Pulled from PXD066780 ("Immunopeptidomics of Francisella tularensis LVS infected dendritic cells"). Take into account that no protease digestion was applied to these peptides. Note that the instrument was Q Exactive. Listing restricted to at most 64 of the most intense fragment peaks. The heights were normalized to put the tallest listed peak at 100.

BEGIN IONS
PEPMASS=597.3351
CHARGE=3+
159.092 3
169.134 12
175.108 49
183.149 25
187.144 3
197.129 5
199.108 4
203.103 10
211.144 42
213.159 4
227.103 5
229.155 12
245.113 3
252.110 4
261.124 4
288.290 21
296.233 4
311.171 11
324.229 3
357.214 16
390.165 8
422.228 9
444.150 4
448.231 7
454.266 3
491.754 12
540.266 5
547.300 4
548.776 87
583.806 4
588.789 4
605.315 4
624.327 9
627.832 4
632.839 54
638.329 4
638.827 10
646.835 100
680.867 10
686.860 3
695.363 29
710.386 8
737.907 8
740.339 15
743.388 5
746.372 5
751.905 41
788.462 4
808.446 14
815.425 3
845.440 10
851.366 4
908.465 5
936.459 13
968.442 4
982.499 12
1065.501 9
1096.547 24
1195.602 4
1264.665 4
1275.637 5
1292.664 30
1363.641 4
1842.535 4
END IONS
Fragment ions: [(169.134, "PV-CO internal"), (175.108, "y2"), (197.129, "PV internal"), (199.108, "EP-CO internal"), (211.144, "b2-NH3"), (213.159, "IV internal"), (227.103, "EP internal"), (252.110, "HN internal"), (261.124, "PY internal"), (311.171, "NPV internal"), (324.229, "PLI internal"), (357.214, "b3"), (390.165, "EPY internal"), (448.231, "VHNP internal"), (454.266, "b4"), (491.754, "b8++"), (540.266, "b9-NH3++"), (548.776, "b9++"), (588.789, "b10-NH3++"), (638.329, "b11-NH3++"), (646.835, "b11++"), (695.363, "b12++"), (740.339, "PYEVHN internal"), (743.388, "b13-NH3++"), (746.372, "b6"), (751.905, "b13++"), (808.446, "b14++"), (845.440, "b7"), (982.499, "b8"), (1096.547, "b9"), (1264.665, "a11"), (1275.637, "b11-NH3"), (1292.664, "b11")]
Best match: KVEPYEVHNPVPLIVG (very strong)
Mods: none; Formula: C84H132N20O23; Precursor mass error: +3.4 ppm; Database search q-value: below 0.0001; Precursor neutral mass: 1788.983 Da